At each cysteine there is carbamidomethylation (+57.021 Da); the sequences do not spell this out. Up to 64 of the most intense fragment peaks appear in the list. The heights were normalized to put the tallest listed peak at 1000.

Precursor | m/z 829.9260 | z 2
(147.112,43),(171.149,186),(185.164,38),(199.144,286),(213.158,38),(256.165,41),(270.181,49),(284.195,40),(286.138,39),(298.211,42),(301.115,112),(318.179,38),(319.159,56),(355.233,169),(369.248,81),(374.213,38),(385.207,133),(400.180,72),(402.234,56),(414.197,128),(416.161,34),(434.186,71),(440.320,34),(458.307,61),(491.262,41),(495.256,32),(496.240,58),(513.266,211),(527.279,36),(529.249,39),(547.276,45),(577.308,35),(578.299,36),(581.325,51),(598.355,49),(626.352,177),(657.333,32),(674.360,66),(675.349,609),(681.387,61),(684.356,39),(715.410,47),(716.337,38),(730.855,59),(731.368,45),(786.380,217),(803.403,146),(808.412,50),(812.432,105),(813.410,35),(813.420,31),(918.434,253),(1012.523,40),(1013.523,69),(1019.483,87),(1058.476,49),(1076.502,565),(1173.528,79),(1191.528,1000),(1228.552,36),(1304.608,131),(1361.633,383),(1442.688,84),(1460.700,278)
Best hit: VVVGIDGTDQPSCALK - 99%
Mods: only the fixed ones; Calculated mass: 1657.8345 Da; Intensity explained: 70%; Cleavages seen: 12 of 15; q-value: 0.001
Peak assignments: y11 1191.528, y6 675.349, y10 1076.502, y13 1361.633, b2 199.144, y14 1460.700, y8 918.434, y7-NH3 786.380, a2 171.149, b4 355.233, y7 803.403, int. VGID 385.207, y12 1304.608, y9 1019.483, y14-H2O 1442.688, int. VVGI 369.248, y11-H2O 1173.528, y14^2 730.855, int. VGI 270.181, y1 147.112, b3 298.211, y4 491.262, int. VVG 256.165, int. GID 286.138, y5 578.299, int. PSCA 416.161, y6-H2O 657.333

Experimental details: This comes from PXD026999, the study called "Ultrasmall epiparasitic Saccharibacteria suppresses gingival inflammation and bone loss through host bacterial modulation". The sample comes from Schaalia odontolytica. The study asks how association with the ultrasmall epibiont Saccharibacteria (TM7) changes its host bacterium Schaalia odontolytica XH001 and its ability to induce periodontal inflammation. Cell wall proteomes of XH001 cultures with and without the TM7 epibiont (5 biological replicates each) were compared by nanoLC-MS/MS. Recorded for this sample: material: cell wall; medium: brain heart infusion (BHI) broth; time: 24 h growth; extract: mutanolysin-released cell wall proteins. Cleaved with trypsin. The experiment used Orbitrap Fusion as its mass spectrometer.